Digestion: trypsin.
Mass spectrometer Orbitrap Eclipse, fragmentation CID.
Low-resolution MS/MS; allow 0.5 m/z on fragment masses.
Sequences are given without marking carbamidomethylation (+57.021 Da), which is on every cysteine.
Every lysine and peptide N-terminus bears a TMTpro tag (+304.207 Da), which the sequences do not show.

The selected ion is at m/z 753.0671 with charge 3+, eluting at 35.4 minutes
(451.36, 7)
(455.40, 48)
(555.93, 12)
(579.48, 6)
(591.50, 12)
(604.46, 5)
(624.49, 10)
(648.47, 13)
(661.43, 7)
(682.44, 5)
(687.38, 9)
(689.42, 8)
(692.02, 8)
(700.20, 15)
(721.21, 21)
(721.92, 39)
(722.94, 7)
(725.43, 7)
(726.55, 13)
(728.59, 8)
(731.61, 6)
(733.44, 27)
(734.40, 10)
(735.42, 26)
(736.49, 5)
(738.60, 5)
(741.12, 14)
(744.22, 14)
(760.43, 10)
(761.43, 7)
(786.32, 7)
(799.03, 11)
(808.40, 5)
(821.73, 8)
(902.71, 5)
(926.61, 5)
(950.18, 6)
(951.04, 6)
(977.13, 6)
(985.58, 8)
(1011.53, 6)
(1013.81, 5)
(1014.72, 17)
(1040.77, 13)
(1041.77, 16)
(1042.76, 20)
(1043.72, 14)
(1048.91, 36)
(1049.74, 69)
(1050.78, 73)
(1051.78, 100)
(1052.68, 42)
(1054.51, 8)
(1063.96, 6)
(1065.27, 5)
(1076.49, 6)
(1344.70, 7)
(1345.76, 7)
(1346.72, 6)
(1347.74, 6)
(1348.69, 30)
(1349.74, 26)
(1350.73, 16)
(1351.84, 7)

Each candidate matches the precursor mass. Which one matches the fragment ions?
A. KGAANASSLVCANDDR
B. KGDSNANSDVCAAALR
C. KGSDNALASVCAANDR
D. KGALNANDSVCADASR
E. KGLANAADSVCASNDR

B, i.e. KGDSNANSDVCAAALR.

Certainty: 99%
Fragment assignments:
ion	m/z
b3^2	455.40
b5^2	555.93
b6^2	591.50
b7^2	648.47
y6	661.43
b8^2	692.02
y7	760.43
y7 13C	761.43
b10^2	799.03
b13^2	950.18
b14^2	985.58
y10	1076.49
y13	1348.69
y13 13C	1349.74